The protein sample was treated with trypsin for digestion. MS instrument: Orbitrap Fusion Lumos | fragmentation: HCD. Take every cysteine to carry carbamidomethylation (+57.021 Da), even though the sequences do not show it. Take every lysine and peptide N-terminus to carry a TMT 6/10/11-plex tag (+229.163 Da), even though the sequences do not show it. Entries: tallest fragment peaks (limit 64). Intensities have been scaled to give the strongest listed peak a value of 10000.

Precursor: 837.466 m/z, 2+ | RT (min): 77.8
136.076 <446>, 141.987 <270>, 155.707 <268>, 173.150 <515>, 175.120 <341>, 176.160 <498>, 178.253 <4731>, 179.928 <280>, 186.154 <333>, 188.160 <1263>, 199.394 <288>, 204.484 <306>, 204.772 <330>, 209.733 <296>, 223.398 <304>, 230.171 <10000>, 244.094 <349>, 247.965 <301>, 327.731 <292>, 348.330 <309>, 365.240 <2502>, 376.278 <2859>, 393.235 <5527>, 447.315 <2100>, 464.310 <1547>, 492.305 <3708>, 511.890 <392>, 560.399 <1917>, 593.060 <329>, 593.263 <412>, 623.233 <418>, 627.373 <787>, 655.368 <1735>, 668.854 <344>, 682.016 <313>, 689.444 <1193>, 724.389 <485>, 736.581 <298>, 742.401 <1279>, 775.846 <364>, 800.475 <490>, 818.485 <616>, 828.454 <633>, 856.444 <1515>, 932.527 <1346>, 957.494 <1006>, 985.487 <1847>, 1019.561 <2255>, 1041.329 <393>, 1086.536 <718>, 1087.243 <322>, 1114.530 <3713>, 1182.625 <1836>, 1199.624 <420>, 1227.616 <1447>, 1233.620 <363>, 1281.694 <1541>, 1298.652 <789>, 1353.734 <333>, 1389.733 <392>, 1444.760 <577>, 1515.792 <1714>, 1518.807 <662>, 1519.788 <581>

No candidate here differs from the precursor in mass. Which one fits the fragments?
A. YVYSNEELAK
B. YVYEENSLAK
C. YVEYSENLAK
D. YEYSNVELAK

Select A (YVYSNEELAK).

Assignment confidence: 99%
Fragment assignments:
376.278  y1
447.315  y2
560.399  y3
689.444  y4
818.485  y5
932.527  y6
1019.561  y7
1182.625  y8
1281.694  y9
393.235  b1
492.305  b2
655.368  b3
742.401  b4
856.444  b5
985.487  b6
1114.530  b7
1227.616  b8
1298.652  b9
800.475  y5-H2O
724.389  b4-H2O
365.240  a1
464.310  a2
627.373  a3
957.494  a6
1086.536  a7
1199.624  a8
828.454  prec-H2O 2+
244.094  internal-NE
136.076  imm(Y)
230.171  intact tag